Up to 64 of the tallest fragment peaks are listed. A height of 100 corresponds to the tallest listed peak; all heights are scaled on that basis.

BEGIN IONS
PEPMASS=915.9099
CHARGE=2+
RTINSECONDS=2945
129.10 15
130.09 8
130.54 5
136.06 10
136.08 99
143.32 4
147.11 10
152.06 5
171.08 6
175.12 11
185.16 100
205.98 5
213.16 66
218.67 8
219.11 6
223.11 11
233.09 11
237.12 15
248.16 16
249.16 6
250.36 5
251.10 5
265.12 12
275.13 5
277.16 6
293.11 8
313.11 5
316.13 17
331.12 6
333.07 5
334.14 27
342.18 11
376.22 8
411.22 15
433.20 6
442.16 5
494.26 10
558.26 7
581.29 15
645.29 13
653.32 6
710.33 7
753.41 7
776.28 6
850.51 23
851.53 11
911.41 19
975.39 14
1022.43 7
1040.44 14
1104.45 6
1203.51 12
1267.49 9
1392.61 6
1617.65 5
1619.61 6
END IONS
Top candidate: VIYSTYESNESM(ox)YTK
How sure: 99%
Alternatives: none
Modified residues: oxidation on M12
Chemical formula: C80H119N17O30S
Calculated mass: 1829.8029 Da
Error: +1.3 ppm
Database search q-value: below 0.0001
Organism: Proteus mirabilis
Residues whose order the peaks leave open: V1-I2, S4-T5, S8-E10
Interpreted peaks: y(1) = 147.11, y(2) = 248.16, y(3) = 411.22, y(4) = 558.26, y(5) = 645.29, y(8) = 975.39, y(9) = 1104.45, y(10) = 1267.49, b(2) = 213.16, b(3) = 376.22, y(1)-H2O = 129.10, y(1)-NH3 = 130.09, y(5)-CH4SO = 581.29, y(6)-CH4SO = 710.33, y(8)-CH4SO = 911.41, y(10)-CH4SO = 1203.51, b(9)-NH3 = 1040.44, a(2) = 185.16, int YS-CO = 223.11, int YS-H2O = 233.09, int TY-CO = 237.12, int IY-CO = 249.16, int YS = 251.10, int TY = 265.12, int IY = 277.16, int YE = 293.11, int ESN-H2O = 313.11, int ESN = 331.12, Imm-Y = 136.08

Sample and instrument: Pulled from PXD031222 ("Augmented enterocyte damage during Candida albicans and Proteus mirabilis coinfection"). Organisms in this study: Candida albicans and Proteus mirabilis HI4320. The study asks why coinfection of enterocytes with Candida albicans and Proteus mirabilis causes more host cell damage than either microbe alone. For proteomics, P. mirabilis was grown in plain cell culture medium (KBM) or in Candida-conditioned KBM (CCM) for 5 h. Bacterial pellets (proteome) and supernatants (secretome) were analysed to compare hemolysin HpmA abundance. Protease for the digest: trypsin. Mass spectrometer used: Q Exactive HF.